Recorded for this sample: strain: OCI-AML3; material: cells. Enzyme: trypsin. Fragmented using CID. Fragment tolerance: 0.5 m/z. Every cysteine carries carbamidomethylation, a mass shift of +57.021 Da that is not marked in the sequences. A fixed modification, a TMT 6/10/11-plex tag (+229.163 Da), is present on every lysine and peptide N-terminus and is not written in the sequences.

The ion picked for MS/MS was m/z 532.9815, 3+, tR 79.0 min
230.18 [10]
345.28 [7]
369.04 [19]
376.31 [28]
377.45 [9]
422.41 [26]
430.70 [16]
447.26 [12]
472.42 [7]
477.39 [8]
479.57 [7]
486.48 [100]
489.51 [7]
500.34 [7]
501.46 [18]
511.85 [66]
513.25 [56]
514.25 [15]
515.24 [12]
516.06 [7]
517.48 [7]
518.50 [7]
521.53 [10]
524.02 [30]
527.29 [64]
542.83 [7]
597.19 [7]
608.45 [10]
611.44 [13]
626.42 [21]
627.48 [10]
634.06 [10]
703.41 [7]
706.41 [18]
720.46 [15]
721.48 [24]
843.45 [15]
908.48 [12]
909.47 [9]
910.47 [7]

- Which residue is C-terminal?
  Lysine, written K.

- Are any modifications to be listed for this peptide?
  No, there is none to report.

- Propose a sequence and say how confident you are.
  FETVHQIHK
Chance of being right: 0.99

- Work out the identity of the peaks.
  y1 = 376.31, y1 13C = 377.45, b5 2+ = 422.41, b6-H2O 2+ = 477.39, b6 2+ = 486.48, y2 = 513.25, y2 13C = 514.25, p-H2O 3+ = 527.29, b7 2+ = 542.83, y3-H2O = 608.45, y3 = 626.42, y3 13C = 627.48, b4 = 706.41, b5 = 843.45

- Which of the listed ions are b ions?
  b4, b5, b6 and b7.